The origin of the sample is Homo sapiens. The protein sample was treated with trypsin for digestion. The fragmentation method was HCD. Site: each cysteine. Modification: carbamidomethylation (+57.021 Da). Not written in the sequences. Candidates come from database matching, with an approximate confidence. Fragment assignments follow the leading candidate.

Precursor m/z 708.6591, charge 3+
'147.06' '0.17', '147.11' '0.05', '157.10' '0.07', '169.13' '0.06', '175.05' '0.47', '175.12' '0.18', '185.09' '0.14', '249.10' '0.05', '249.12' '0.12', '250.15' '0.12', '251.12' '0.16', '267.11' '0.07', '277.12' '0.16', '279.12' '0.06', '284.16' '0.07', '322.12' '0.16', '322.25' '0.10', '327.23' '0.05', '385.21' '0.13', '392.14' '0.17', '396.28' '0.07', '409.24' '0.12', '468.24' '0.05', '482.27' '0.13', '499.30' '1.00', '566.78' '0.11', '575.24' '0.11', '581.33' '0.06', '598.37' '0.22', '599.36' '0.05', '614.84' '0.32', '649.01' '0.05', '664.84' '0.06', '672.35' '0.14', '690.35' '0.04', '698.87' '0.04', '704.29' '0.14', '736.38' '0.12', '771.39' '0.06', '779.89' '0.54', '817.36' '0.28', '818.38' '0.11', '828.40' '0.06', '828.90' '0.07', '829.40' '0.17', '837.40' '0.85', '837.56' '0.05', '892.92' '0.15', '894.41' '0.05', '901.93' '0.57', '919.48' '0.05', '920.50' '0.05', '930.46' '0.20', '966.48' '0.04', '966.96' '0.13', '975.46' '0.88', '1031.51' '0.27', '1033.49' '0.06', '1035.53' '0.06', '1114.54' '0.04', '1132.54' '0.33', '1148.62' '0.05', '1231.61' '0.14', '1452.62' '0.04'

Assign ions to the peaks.
175.12 y1 +R
499.30 y4 +PVQ
250.15 y4(2+)
598.37 y5 +V
614.84 y10(2+)
672.35 y11(2+) +D
736.38 y12(2+) +Q
779.89 y13(2+) +S
837.40 y14(2+) +D
901.93 y15(2+) +E
975.46 y16(2+) +F
175.05 b1 +(+43.01)-M
322.12 b2 +F
482.27 y4-NH3
771.39 y13-NH3(2+)
828.40 y14-H2O(2+)
828.90 y14-NH3(2+)
892.92 y15-H2O(2+)
966.96 y16-NH3(2+)
147.06 a1
249.12 int. FE-CO
277.12 int. FE
392.14 int. FED

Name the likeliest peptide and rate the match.
(+43.01)-MFEDSQDSCRNLVPVQR - 99%

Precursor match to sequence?
Using the theoretical m/z of 708.6581, one obtains an error of +1.4 ppm.

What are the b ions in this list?
b1 and b2.

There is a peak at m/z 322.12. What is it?
mz=322.12; ion=b2; description=the first 2 residues (MF), charge 1+

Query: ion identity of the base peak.
m/z 499.30 corresponds to y4, i.e. the last 4 residues (PVQR), charge 1+.